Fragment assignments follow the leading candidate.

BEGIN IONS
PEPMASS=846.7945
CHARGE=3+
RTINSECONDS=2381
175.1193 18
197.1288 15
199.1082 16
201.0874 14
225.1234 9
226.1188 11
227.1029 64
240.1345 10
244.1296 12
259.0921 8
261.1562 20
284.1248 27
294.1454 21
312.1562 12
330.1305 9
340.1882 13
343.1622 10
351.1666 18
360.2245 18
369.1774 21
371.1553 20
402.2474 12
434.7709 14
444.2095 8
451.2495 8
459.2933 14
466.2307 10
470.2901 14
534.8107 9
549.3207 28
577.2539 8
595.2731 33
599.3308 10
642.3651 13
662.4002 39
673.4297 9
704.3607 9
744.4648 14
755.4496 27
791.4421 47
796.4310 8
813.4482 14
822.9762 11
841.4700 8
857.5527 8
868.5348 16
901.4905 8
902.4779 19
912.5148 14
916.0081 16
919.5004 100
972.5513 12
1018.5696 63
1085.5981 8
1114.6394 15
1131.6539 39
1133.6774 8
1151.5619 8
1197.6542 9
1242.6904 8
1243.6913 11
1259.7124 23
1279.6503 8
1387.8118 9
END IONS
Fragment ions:
175.1193: y1
197.1288: a2
199.1082: PE-CO internal
225.1234: b2
227.1029: PE internal
244.1296: DK internal
284.1248: GPE internal
294.1454: b3-H2O
312.1562: b3
340.1882: PEL internal
351.1666: b4-H2O
369.1774: b4
371.1553: SGPE internal
402.2474: y3
444.2095: ADKE internal
451.2495: y7-H2O++
466.2307: b5
549.3207: y4
595.2731: b6
662.4002: y5
704.3607: b13++
791.4421: y6
822.9762: y13++
901.4905: y7-H2O
902.4779: y7-NH3
916.0081: y15++
919.5004: y7
972.5513: y16++
1018.5696: y8
1085.5981: y18++
1131.6539: y9
1151.5619: b11
1242.6904: y10-NH3
1259.7124: y10
1279.6503: b12
1387.8118: y11
Shortlist:
  [Gln->pyro-Glu]-QLSGPELADKEKQLVQELFNLR | confident
Modified residues: cyclisation to pyroglutamate on the N-terminus | Molecular formula: C113H184N30O36 | Intensity explained: 70% | Protein's organism: Nitrospira moscoviensis | Measured neutral mass: 2537.362 Da
Probable second peptide in the scan: M[Oxidation]GKPLVIIAEEVEGEALATLVVNK, 3+, precursor 847.15. Ions: y2 261.1562, y3 360.2245, y4 459.2933, b6 642.3651, y6 673.4297, y7 744.4648, b7 755.4496, y8 857.5527, b8 868.5348, b11 1197.6542, y12 1243.6913

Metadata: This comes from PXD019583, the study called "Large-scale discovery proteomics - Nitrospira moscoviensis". Sample species: Nitrospira moscoviensis. The sample: strain: M-1; genome: NZ_CP011801.1; material: cells; medium: NOB mineral salts medium with nitrite; setting: membrane bioreactor, steady state; extract: membrane protein fraction (DDM solubilised). Digest: trypsin. The instrument was Q Exactive.